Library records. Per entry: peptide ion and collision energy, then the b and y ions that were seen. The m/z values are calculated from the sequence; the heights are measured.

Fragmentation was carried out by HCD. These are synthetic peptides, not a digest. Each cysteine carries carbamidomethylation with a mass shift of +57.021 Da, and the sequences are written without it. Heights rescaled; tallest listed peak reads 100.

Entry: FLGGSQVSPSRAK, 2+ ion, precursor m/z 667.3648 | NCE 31
147.113	9	y(1)
218.150	5	y(2)
261.160	30	b(2)
318.181	8	b(3)
374.251	3	y(3)
375.203	5	b(4)
436.751	3	y(8) 2+
480.267	11	y(9) 2+
508.778	11	y(10) 2+
537.289	59	y(11) 2+
558.336	53	y(5)
590.293	7	b(6)
593.831	23	y(12) 2+
645.368	100	y(6)
689.362	8	b(7)
744.436	47	y(7)
776.394	3	b(8)
872.495	21	y(8)
959.527	16	y(9)
1016.548	12	y(10)
1073.570	90	y(11)
1116.580	2	b(11)
1186.654	3	y(12)
1187.617	3	b(12)

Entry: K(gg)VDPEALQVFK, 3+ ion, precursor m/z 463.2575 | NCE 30
147.113	35	y(1)
197.128	53	y(3) 2+
261.158	53	y(4) 2+
277.650	7	b(4) 2+
294.181	51	y(2)
317.700	6	y(5) 2+
342.214	26	b(2)
393.250	54	y(3)
457.241	94	b(3)
466.266	36	y(8) 2+
521.308	55	y(4)
554.293	36	b(4)
634.392	65	y(5)
683.336	57	b(5)
705.429	100	y(6)
754.373	72	b(6)
834.472	21	y(7)
867.457	12	b(7)
931.525	18	y(8)

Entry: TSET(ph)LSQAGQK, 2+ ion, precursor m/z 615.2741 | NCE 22
147.113	6	y(1)
189.087	13	b(2)
318.130	9	b(3)
332.193	18	y(3)
403.230	14	y(4)
499.144	6	b(4)
521.234	20	y(9) 2+
531.289	14	y(5)
564.750	13	y(10) 2+
612.228	12	b(5)
618.321	100	y(6)
699.260	6	b(6)
731.405	16	y(7)
898.355	4	b(8)
912.419	14	y(8)
1041.461	11	y(9)
1083.435	7	b(10)

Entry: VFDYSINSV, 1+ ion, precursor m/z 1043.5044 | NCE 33
205.118	5	y(2)
247.144	27	b(2)
319.161	10	y(3)
362.171	100	b(3)
525.234	5	b(4)
612.266	9	b(5)

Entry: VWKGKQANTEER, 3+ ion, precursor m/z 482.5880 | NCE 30
175.119	6	y(1)
286.155	13	b(2)
304.162	9	y(2)
433.204	4	y(3)
488.246	5	y(8) 2+
516.757	26	y(9) 2+
534.252	8	y(4)
571.801	3	b(10) 2+
580.805	100	y(10) 2+
648.295	7	y(5)
673.844	33	y(11) 2+
719.332	12	y(6)
847.390	8	y(7)
1032.507	8	y(9)

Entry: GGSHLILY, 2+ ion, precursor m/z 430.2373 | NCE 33
115.050	1	b(2)
182.081	95	y(1)
295.165	12	y(2)
339.141	27	b(4)
452.225	100	b(5)
565.309	89	b(6)
678.393	16	b(7)

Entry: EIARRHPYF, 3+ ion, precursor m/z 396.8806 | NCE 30
166.086	100	y(1)
313.690	14	b(5) 2+
329.150	26	y(2)
382.220	36	b(6) 2+
426.202	9	y(3)
430.746	16	b(7) 2+
473.754	53	y(7) 2+
512.278	38	b(8) 2+
530.296	33	y(8) 2+
626.373	14	b(5)

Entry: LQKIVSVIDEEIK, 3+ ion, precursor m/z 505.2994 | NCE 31
147.113	13	y(1)
242.150	15	b(2)
260.197	23	y(2)
335.218	5	b(6) 2+
370.245	9	b(3)
373.700	11	y(6) 2+
384.753	2	b(7) 2+
389.239	7	y(3)
423.234	1	y(7) 2+
483.329	11	b(4)
518.282	25	y(4)
582.397	10	b(5)
633.309	100	y(5)
636.874	9	y(11) 2+
669.429	22	b(6)
684.393	1	b(12) 2+
700.903	2	y(12) 2+
746.393	80	y(6)
768.498	20	b(7)
845.461	11	y(7)
932.494	17	y(8)
1031.562	7	y(9)
1144.646	3	y(10)

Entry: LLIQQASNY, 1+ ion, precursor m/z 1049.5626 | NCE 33
227.175	100	b(2)
296.124	10	y(2)
340.259	28	b(3)
383.156	10	y(3)
454.193	4	y(4)
468.318	25	b(4)
582.252	10	y(5)
596.377	18	b(5)
667.414	15	b(6)
710.310	4	y(6)
754.446	2	b(7)

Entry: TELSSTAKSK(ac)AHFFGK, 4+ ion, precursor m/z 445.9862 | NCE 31
147.113	19	y(1)
204.134	30	y(2)
231.098	57	b(2)
318.169	6	y(5) 2+
344.182	3	b(3)
351.203	33	y(3)
388.217	2	y(10) 3+
421.900	6	y(11) 3+
438.740	2	y(7) 2+
450.910	18	y(12) 3+
479.921	30	y(13) 3+
482.256	16	y(8) 2+
498.271	24	y(4)
517.616	7	y(14) 3+
546.303	28	y(9) 2+
581.822	37	y(10) 2+
632.346	30	y(11) 2+
635.330	17	y(5)
675.862	56	y(12) 2+
706.367	17	y(6)
715.867	3	b(13) 2+
719.378	100	y(13) 2+
876.473	9	y(7)
963.505	38	y(8)
1091.600	8	y(9)
1162.637	3	y(10)

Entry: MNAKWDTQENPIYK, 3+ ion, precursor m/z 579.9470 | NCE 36
147.113	33	y(1)
246.091	32	b(2)
260.660	7	y(4) 2+
310.176	100	y(2)
317.128	14	b(3)
423.260	7	y(3)
424.192	5	b(7) 2+
445.223	3	b(4)
520.313	90	y(4)
631.302	9	b(5)
634.356	33	y(5)
711.357	10	y(11) 2+
746.329	14	b(6)
763.398	34	y(6)
803.897	2	y(13) 2+
847.377	8	b(7)
891.457	11	y(7)
992.505	17	y(8)
1107.532	19	y(9)
1293.611	23	y(10)

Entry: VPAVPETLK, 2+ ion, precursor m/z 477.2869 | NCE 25
197.128	6	b(2)
268.166	7	b(3)
367.234	4	b(4)
427.753	100	y(8) 2+
587.340	16	y(5)
686.408	5	y(6)
757.445	15	y(7)
854.498	7	y(8)

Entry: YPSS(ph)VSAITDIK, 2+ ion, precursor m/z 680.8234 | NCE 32
147.113	100	y(1)
260.197	100	y(2)
261.123	36	b(2)
348.155	10	b(3)
375.224	15	y(3)
476.271	37	y(4)
599.292	77	y(11) 2+
660.393	21	y(6)
747.425	62	y(7)
846.493	21	y(8)
885.375	14	b(8)
1013.491	11	y(9)
1100.523	22	y(10)
1101.450	23	b(10)